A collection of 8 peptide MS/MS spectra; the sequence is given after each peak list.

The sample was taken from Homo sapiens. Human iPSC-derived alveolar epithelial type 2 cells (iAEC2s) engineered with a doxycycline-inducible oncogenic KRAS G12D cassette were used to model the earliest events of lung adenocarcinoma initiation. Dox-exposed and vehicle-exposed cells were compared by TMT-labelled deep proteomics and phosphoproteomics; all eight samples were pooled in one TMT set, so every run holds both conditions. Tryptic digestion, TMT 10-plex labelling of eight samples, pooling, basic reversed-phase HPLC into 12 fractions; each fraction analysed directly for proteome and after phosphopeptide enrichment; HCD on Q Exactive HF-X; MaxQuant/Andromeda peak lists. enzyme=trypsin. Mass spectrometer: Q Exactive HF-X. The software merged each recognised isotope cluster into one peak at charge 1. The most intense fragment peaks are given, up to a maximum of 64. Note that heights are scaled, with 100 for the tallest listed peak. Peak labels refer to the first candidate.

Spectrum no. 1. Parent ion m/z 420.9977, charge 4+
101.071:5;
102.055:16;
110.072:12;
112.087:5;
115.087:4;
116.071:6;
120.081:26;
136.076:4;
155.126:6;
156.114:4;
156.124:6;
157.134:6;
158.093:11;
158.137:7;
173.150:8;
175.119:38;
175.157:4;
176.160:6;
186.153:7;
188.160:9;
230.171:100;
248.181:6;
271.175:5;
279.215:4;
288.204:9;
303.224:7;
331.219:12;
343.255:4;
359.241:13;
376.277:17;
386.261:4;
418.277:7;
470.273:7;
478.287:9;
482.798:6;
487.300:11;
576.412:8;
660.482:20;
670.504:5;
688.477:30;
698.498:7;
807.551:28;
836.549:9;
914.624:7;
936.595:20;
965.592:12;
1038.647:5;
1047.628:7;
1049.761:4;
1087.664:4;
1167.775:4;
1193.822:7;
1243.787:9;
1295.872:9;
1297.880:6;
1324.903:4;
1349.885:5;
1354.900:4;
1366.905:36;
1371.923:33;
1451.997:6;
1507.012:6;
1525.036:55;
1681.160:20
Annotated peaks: 101.071 [Imm-Q]; 102.055 [Imm-E]; 112.087 [Imm-R-NH3]; 120.081 [Imm-F]; 158.093 [y(1)-NH3]; 175.119 [y(1)]; 230.171 [whole tag]; 271.175 [y(2)-NH3]; 288.204 [y(2)]; 303.224 [a(1)]; 331.219 [b(1)]; 359.241 [y(3)]; 418.277 [b(3)++]; 470.273 [y(4)-NH3]; 482.798 [b(4)++]; 487.300 [y(4)]; 660.482 [a(2)]; 688.477 [b(2)]; 807.551 [a(3)]; 1047.628 [b(5)-H2O]
Rank 1: (+229.16)-TK(+229.16)FETEQALR
Probability correct: 99%

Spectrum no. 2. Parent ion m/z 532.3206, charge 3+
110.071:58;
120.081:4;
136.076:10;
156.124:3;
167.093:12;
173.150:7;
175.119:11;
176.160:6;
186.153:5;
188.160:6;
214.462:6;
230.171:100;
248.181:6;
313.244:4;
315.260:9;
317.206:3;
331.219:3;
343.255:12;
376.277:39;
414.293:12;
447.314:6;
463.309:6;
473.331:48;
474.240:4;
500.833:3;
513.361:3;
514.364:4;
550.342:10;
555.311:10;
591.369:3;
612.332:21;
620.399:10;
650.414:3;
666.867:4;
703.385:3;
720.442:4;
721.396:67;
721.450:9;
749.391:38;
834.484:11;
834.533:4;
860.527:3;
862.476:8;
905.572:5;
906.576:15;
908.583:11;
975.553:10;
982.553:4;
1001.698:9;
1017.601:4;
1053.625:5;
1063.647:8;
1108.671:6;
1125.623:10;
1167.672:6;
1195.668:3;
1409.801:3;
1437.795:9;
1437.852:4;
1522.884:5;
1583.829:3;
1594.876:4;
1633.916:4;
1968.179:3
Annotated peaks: 110.071 [Imm-H]; 120.081 [Imm-F]; 230.171 [whole tag]; 331.219 [b(1)]; 376.277 [y(1)]; 473.331 [y(2)]; 555.311 [b(3)]; 612.332 [b(4)]; 620.399 [y(3)]; 721.396 [a(5)]; 749.391 [b(5)]; 834.484 [a(6)]; 862.476 [b(6)]; 975.553 [b(7)]
Rank 1: (+229.16)-TSHGHLIFPK(+229.16)
Probability correct: 99%

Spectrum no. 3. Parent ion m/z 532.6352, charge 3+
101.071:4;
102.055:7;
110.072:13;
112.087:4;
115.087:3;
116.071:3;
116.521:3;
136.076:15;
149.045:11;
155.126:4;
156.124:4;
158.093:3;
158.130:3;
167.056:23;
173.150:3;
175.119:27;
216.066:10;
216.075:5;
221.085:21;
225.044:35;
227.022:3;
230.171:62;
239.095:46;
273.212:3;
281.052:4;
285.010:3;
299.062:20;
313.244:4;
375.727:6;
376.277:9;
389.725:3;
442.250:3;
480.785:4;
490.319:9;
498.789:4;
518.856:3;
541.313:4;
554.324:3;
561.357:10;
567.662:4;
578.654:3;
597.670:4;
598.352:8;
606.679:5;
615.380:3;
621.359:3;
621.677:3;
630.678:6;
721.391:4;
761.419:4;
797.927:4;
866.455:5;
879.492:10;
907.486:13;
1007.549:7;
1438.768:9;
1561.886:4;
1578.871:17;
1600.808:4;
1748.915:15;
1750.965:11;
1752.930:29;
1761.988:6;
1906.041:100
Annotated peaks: 101.071 [Imm-Q]; 102.055 [Imm-E]; 112.087 [Imm-R-NH3]; 136.076 [Imm-Y]; 230.171 [whole tag]; 376.277 [y(1)]; 389.725 [b(4)++]; 490.319 [y(2)]; 561.357 [y(3)]; 598.352 [b(3)-NH3]; 615.380 [b(3)]; 761.419 [b(4)-NH3]; 879.492 [a(5)]; 907.486 [b(5)]
Rank 1: (+229.16)-RQTYEQANK(+229.16)
Probability correct: 90%

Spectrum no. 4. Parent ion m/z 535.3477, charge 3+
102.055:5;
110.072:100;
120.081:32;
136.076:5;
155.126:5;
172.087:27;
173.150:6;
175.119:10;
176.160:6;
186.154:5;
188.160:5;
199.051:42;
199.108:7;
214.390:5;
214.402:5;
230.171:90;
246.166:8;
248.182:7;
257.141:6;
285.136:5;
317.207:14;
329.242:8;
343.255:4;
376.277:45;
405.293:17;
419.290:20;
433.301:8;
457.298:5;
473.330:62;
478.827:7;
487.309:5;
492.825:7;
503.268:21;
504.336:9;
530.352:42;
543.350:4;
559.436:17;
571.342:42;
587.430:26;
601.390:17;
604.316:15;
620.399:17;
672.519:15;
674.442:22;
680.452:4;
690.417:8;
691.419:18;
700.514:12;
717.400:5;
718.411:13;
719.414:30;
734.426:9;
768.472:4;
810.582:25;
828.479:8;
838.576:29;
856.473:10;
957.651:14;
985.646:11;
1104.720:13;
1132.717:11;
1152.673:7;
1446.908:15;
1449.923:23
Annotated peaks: 110.072 [Imm-H]; 120.081 [Imm-F]; 230.171 [whole tag]; 376.277 [y(1)]; 419.290 [b(3)++]; 473.330 [y(2)]; 492.825 [b(4)++]; 559.436 [a(1)]; 587.430 [b(1)]; 620.399 [y(3)]; 672.519 [a(2)]; 700.514 [b(2)]
Rank 1: (+229.16)-K(+229.16)LHFFPK(+229.16)
Probability correct: 99%

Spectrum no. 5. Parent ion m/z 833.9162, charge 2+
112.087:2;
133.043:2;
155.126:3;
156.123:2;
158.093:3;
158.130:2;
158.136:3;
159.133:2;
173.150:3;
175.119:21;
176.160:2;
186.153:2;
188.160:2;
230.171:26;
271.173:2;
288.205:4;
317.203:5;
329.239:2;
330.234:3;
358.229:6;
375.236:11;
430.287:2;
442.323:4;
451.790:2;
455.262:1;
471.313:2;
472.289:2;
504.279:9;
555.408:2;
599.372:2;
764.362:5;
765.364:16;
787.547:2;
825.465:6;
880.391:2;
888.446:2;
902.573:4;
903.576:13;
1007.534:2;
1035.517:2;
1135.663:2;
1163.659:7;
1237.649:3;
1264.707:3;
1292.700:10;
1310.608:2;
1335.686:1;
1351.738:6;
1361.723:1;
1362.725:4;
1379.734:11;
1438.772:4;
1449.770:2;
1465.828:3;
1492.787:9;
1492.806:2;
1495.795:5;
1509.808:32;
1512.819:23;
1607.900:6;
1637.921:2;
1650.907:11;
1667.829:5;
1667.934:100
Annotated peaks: 112.087 [Imm-R-NH3]; 133.043 [Imm-C(cam)]; 158.093 [y(1)-NH3]; 175.119 [y(1)]; 230.171 [whole tag]; 330.234 [a(1)]; 358.229 [b(1)]; 375.236 [y(3)]; 455.262 [y(4)-NH3]; 471.313 [b(2)]; 472.289 [y(4)]; 599.372 [b(3)]; 888.446 [b(5)]; 1035.517 [b(6)]
Rank 1: (+229.16)-QLQC(+57.02)EFC(+57.02)PVTR
Probability correct: 90%

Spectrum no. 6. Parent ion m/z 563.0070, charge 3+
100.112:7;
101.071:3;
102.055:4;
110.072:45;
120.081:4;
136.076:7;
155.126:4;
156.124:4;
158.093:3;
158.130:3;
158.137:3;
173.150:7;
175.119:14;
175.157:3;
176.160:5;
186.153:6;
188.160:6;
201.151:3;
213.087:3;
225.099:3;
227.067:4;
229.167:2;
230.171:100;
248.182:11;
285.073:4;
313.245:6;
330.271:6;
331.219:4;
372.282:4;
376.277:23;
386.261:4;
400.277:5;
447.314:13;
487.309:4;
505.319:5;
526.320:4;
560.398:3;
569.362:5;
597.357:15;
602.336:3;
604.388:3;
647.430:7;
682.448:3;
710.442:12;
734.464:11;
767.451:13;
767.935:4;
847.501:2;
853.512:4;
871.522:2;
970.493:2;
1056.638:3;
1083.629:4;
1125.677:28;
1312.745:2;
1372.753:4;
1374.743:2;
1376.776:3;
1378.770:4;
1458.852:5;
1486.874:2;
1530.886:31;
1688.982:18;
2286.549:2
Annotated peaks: 102.055 [Imm-E]; 136.076 [Imm-Y]; 230.171 [whole tag]; 331.219 [b(1)]; 376.277 [y(1)]; 487.309 [y(2)-H2O]; 505.319 [y(2)]; 604.388 [y(3)]; 767.451 [y(4)]; 1083.629 [b(5)]
Rank 1: (+229.16)-TMK(+229.16)TYVEK(+229.16)
Probability correct: 90%

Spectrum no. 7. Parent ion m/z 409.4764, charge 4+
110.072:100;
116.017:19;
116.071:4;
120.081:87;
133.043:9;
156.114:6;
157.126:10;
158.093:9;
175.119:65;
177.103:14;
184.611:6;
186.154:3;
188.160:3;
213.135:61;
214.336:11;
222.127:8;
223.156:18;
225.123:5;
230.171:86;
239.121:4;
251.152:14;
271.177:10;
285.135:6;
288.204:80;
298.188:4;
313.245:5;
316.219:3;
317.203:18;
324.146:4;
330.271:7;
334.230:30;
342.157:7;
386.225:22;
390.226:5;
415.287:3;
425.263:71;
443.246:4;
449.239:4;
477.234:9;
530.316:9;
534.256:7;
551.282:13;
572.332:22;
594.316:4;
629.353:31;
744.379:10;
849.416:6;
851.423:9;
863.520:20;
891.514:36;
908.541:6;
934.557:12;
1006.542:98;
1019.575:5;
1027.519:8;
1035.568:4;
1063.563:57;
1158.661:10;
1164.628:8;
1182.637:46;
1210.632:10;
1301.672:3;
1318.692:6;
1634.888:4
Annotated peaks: 110.072 [Imm-H]; 120.081 [Imm-F]; 133.043 [Imm-C(cam)]; 158.093 [y(1)-NH3]; 175.119 [y(1)]; 213.135 [y(3)++]; 223.156 [int HI-CO]; 230.171 [whole tag]; 251.152 [int HI]; 271.177 [y(2)-NH3]; 285.135 [int FH]; 288.204 [y(2)]; 317.203 [b(1)]; 342.157 [int GFH]; 415.287 [int GK(+229.16)]; 425.263 [y(3)]; 449.239 [a(2)]; 477.234 [b(2)]; 530.316 [int GK(+229.16)D]; 534.256 [b(3)]; 572.332 [y(4)]; 629.353 [y(5)]; 744.379 [y(6)]; 863.520 [a(4)]; 891.514 [b(4)]; 1006.542 [b(5)]; 1035.568 [a(6)]; 1063.563 [b(6)]; 1158.661 [y(8)]; 1182.637 [a(7)]; 1210.632 [b(7)]; 1301.672 [y(9)-NH3]; 1318.692 [y(9)]; 1634.888 [parent]
Rank 1: (+229.16)-SC(+57.02)GK(+229.16)DGFHIR
Probability correct: 99%

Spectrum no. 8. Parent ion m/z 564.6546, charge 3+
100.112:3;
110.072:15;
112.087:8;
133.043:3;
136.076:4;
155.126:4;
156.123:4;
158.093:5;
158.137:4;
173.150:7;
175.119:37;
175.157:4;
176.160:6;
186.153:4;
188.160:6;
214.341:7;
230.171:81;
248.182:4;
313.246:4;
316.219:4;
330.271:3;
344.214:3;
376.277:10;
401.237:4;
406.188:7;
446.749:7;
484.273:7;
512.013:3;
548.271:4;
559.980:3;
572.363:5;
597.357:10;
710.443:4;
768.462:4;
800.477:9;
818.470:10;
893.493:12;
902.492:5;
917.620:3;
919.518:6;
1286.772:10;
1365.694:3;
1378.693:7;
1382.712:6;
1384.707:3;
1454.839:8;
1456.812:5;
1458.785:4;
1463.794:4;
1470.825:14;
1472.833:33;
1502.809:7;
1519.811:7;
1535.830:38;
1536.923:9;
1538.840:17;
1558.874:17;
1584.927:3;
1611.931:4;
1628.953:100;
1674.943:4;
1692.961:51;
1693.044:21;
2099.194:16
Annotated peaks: 112.087 [Imm-R-NH3]; 133.043 [Imm-C(cam)]; 158.093 [y(1)-NH3]; 175.119 [y(1)]; 230.171 [whole tag]; 406.188 [y(3)]; 446.749 [y(5)++]; 572.363 [b(3)]; 800.477 [b(5)]; 1286.772 [b(7)]
Rank 1: (+42.01)-ATK(+229.16)IDK(+229.16)EAC(+57.02)R
Probability correct: 90%